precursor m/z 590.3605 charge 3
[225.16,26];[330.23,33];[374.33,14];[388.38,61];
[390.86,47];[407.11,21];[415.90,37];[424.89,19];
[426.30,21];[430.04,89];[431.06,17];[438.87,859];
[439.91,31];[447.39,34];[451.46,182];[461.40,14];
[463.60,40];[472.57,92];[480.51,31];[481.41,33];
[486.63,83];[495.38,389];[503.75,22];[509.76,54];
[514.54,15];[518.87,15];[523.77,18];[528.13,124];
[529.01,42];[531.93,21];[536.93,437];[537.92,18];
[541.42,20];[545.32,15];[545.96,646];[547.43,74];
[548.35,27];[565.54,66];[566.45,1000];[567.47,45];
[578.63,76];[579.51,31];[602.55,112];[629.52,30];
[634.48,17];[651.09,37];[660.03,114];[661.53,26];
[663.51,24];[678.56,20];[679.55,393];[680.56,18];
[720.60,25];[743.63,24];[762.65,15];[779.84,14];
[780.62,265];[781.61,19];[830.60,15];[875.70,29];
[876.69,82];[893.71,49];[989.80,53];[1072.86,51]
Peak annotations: 451.46 (y1+) | 566.45 (y2+) | 679.55 (y3+) | 780.62 (y4+) | 390.86 (y4++) | 893.71 (y5+) | 447.39 (y5++) | 663.51 (y6++) | 720.60 (y7++) | 330.23 (b3+) | 438.87 (b5++) | 989.80 (b6+) | 495.38 (b6++) | 545.96 (b7++) | 602.55 (b8++) | 660.03 (b9++) | 661.53 (y3-H2O+) | 875.70 (y5-H2O+) | 225.16 (b2-H2O+) | 426.30 (b4-H2O+) | 430.04 (b5-H2O++) | 486.63 (b6-H2O++) | 1072.86 (b7-H2O+) | 536.93 (b7-H2O++) | 876.69 (b5+ or y5-NH3+) | 567.47 (y2+ isotope) | 680.56 (y3+ isotope) | 781.61 (y4+ isotope)
Sequence: [Acetyl]-SLSNK[TMTpro]LTLDK[TMTpro] (near certain, 99%)
Chemical formula: C66[13C]14H139N15[15N]4O24 | Monoisotopic mass: 1768.0591 Da | Mass error: +0.3 ppm | Matched intensity: 81% | Protein match: Phosphoglycerate kinase 1 (PGK1, P00558) | Location: 2-11 | Stretches of unproven order: S1-S3

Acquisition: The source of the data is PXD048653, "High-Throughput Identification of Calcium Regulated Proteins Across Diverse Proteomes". The sample analysed here came from Homo sapiens. Peptides were generated by digestion with trypsin. Acquisition: CID on Orbitrap Eclipse. Fragments were measured at unit resolution, so match them within 0.5 m/z.